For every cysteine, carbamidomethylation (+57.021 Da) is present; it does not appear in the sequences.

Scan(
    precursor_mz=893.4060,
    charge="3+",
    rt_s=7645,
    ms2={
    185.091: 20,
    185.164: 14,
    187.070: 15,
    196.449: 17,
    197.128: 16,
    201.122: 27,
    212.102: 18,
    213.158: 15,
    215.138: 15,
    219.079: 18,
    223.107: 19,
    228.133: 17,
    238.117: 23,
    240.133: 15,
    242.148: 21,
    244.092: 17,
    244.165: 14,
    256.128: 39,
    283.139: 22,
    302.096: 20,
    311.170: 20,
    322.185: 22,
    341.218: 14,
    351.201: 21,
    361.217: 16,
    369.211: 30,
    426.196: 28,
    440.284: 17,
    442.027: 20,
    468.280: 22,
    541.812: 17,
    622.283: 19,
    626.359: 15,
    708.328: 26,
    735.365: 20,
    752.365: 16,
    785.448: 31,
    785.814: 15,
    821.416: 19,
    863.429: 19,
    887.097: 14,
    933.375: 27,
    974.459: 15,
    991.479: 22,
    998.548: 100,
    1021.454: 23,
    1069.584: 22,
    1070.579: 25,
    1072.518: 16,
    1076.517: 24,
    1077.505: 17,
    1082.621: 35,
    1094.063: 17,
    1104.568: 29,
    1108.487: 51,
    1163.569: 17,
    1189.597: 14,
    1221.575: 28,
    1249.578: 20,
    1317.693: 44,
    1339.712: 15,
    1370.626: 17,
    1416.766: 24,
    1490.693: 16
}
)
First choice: PM[+15.9949]LCGGTSEPAAADAEIQQLCDTVK
Confidence: 85%
PTMs: oxidation on M2; Calculated mass: 2677.2034 Da; Precursor error: -2.7 ppm; Bond coverage: 6 of 24; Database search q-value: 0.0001; Protein match: Cystatin-B (LOC115570104, A0A671WCN9); Residues: 2-26; Taxon: Sparus aurata; Precursor neutral mass: 2677.196 Da
Identified fragments: y5+ (622.283); y6+ (735.365); y7+ (863.429); y8+ (991.479); y9+ (1104.568); y13+ (1490.693); y8-NH3+ (974.459)

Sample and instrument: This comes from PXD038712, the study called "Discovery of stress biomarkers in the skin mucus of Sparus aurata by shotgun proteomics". The sample material stems from Sparus aurata. Experimental condition: material: skin mucus; treatment: hypoxia. Proteins were subjected to digestion with trypsin. Recorded on Q Exactive.